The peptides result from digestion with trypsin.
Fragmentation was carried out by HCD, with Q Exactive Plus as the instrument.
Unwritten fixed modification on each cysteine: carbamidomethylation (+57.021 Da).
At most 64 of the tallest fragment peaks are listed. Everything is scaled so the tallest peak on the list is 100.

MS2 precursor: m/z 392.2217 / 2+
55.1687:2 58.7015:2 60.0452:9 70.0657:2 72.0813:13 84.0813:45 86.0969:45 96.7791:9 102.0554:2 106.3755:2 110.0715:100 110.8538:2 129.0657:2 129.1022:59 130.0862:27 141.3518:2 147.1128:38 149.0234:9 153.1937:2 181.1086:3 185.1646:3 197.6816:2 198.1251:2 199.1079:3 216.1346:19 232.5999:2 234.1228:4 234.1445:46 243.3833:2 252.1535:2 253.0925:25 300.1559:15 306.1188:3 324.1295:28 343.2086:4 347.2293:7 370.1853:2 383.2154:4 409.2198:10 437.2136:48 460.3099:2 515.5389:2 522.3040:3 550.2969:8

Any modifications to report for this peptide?
No, none to report.

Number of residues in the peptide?
It has 7 residues.

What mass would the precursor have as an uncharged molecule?
(m/z − 1.00728) × 2 = 782.429 Da.

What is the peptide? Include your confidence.
HDALISK
How sure: near certain

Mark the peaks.
147.11 → y1
234.14 → y2
347.23 → y3
460.31 → y4
253.09 → b2
324.13 → b3
437.21 → b4
550.30 → b5
129.10 → y1-H2O
130.09 → y1-NH3
216.13 → y2-H2O
306.12 → b3-H2O
409.22 → a4
522.30 → a5
383.22 → precursor-H2O^2
300.16 → DAL internal
60.05 → S immonium
84.08 → K-NH3 immonium
86.10 → L/I immonium
110.07 → H immonium

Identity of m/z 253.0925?
m/z 253.0925 = b2; the first 2 residues (HD), charge 1+.

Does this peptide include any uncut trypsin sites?
No missed sites.

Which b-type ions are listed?
b2, b3, b4 and b5.